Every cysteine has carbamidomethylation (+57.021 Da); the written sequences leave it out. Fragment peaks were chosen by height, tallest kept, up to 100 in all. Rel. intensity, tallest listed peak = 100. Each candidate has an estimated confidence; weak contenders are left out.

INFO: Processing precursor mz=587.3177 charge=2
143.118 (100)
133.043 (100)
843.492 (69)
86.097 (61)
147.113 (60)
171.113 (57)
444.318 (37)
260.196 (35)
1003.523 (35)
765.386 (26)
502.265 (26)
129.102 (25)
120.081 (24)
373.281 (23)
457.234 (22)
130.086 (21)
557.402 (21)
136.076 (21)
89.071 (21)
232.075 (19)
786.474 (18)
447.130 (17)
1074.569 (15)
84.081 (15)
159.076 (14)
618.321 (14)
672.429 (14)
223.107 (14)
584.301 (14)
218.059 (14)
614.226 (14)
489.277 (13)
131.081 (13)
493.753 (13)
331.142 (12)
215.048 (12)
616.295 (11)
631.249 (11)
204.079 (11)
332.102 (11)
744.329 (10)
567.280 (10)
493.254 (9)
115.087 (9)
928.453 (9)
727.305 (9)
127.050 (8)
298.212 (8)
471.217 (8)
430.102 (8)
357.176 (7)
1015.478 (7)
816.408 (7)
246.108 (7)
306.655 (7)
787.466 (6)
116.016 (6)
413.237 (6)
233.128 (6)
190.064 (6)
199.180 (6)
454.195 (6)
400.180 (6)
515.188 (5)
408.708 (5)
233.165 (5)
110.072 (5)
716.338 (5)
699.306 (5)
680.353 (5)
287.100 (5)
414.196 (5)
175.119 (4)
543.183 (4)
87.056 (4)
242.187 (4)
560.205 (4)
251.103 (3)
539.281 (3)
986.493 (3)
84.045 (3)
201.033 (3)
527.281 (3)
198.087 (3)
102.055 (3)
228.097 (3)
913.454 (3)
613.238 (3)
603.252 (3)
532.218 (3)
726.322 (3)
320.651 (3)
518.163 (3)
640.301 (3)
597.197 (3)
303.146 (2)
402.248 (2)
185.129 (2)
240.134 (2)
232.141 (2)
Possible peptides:
1) VACGNDIALIK	0.99
Modifications: only the fixed ones | Chemical formula: C50H88N14O16S | Calculated mass: 1172.6223 Da | Backbone bonds with an ion: 10 of 10 | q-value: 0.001
Interpreted peaks: 143.118 [a2+], 133.043 [imm(C(cam))], 843.492 [y8+], 86.097 [imm(L/I)], 147.113 [y1+], 171.113 [b2+], 444.318 [y4+], 260.196 [y2+], 1003.523 [y9+], 502.265 [y9++], 129.102 [y1-H2O+], 373.281 [y3+], 130.086 [y1-NH3+], 557.402 [y5+], 232.075 [int. AC], 786.474 [y7+], 447.130 [int. CGND], 1074.569 [y10+], 84.081 [imm(K-NH3)], 672.429 [y6+], 218.059 [int. CG], 493.753 [y9-NH3++], 331.142 [b3+], 204.079 [int. AC-CO], 332.102 [int. CGN], 298.212 [int. IAL], 413.237 [int. DIAL], 190.064 [int. CG-CO], 400.180 [int. GNDI], 287.100 [int. GND], 414.196 [int. NDIA], 87.056 [imm(N)], 242.187 [y2-H2O+], 986.493 [y9-NH3+], 303.146 [a3+], 185.129 [int. IA]

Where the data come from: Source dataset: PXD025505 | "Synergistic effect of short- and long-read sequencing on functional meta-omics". Recorded for this sample: organism: human gut metagenome; material: feces; clinical group: healthy; extract: protein fraction from sequential DNA/RNA/protein extraction, in-gel tryptic digest. Protease used: trypsin. These spectra were measured on Q Exactive HF.